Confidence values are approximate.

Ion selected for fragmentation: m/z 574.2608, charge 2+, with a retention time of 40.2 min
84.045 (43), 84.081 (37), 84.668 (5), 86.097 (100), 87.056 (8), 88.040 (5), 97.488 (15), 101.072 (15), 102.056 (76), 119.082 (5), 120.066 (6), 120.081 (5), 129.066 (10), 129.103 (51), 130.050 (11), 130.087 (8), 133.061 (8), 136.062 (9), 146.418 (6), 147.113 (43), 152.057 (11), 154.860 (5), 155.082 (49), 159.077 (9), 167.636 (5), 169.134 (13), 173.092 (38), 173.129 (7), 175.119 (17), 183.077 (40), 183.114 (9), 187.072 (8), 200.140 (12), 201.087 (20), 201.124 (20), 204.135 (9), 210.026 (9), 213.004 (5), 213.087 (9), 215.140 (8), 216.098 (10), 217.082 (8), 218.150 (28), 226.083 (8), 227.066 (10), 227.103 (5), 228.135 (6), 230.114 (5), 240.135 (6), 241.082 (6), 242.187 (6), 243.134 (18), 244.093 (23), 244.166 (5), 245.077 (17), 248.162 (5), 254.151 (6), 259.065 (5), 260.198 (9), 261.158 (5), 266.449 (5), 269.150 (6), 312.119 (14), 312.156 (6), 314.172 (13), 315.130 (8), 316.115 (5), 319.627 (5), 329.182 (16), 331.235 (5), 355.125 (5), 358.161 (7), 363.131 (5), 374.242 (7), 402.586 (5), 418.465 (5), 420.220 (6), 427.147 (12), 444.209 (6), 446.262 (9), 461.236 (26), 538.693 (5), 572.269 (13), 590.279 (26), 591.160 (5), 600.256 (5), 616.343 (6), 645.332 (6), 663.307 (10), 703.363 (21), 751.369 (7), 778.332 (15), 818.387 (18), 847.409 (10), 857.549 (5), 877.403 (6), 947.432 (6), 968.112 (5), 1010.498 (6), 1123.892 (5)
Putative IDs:
#1 EAEDLENEAK - 99%
Modified residues: none | Chemical formula: C46H74N12O22 | Mass error: +2.6 ppm | Explained intensity: 61% | Bond coverage: 7 of 9 | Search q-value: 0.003 | Measured neutral mass: 1146.507 Da
Fragment assignments: Imm-E-H2O = 84.05, Imm-K-NH3 = 84.08, Imm-L/I = 86.10, Imm-N = 87.06, Imm-D = 88.04, a1 = 102.06, y1-H2O = 129.10, y1-NH3 = 130.09, y1 = 147.11, a2 = 173.09, b2-H2O = 183.08, y2-H2O = 200.14, b2 = 201.09, y2-NH3 = 201.12, internal-LE-CO = 215.14, internal-EN-CO = 216.10, internal-ED-CO = 217.08, y2 = 218.15, internal-EN-H2O = 226.08, internal-ED-H2O = 227.07, internal-LE = 243.13, internal-EN = 244.09, internal-ED = 245.08, b3-H2O = 312.12, internal-NEA = 315.13, internal-AED = 316.12, y3-H2O = 329.18, internal-EDL = 358.16, b4-H2O = 427.15, y4-NH3 = 444.21, y4 = 461.24, y5-H2O = 572.27, y5 = 590.28, y6 = 703.36, y7 = 818.39, y8 = 947.43

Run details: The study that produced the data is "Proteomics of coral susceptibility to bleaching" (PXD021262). Sample details: organism: Montipora capitata; material: coral tissue and skeletal matrix. Proteins were subjected to digestion with trypsin. Measured on Q Exactive (HCD).